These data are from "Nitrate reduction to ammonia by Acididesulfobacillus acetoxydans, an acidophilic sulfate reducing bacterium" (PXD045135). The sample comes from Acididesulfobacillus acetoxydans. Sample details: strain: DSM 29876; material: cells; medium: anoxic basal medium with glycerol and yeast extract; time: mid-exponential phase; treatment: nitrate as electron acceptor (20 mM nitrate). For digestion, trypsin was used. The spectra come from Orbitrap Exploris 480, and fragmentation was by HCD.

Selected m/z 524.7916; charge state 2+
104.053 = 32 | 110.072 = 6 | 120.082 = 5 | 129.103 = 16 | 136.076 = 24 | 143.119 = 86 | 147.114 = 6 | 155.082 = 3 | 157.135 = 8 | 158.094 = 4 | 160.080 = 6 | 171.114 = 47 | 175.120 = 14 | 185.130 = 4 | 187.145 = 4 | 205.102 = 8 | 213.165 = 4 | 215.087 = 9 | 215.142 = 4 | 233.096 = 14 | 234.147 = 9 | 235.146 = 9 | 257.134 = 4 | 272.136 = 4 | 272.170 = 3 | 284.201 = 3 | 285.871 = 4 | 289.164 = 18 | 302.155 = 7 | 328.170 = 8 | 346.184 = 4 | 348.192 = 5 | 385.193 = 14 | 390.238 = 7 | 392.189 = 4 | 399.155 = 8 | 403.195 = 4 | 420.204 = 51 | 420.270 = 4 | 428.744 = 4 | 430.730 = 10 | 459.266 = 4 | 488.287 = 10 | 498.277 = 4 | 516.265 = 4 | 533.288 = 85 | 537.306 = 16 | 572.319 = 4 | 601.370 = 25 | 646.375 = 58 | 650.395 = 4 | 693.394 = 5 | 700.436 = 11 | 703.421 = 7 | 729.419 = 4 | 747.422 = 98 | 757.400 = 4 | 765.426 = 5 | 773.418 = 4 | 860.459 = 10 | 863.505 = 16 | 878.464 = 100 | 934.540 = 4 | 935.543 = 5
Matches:
1. AVMTLLMGGR [0.99]
PTMs: none
Mass error: +11.2 ppm
Explained intensity: 72%
Backbone bonds with an ion: 7 of 9
Protein's organism: Acididesulfobacillus acetoxydans
Order not fixed by the main ion series: A1-V2
Peak labels: immonium M 104.053, a2 143.119, y1-17 158.094, b2 171.114, y1 175.120, internal TL-28 187.145, internal MT-28 205.102, internal MT-18 215.087, internal TL 215.142, internal MT 233.096, y3-17 272.136, y3 289.164, b3 302.155, internal MTL-18 328.170, internal MTL 346.184, b4-18 385.193, y4 420.204, y8-18^2 430.730, internal MTLL 459.266, b5-18 498.277, y5 533.288, y6 646.375, y7-18 729.419, y7 747.422, y8-18 860.459, y8 878.464
Probable second peptide in the scan: LAYVLEAIR (2+, m/z 524.32): b2 185.130, b3 348.192, y4 488.287, y5 601.370, y6 700.436, y7 863.505, y8 934.540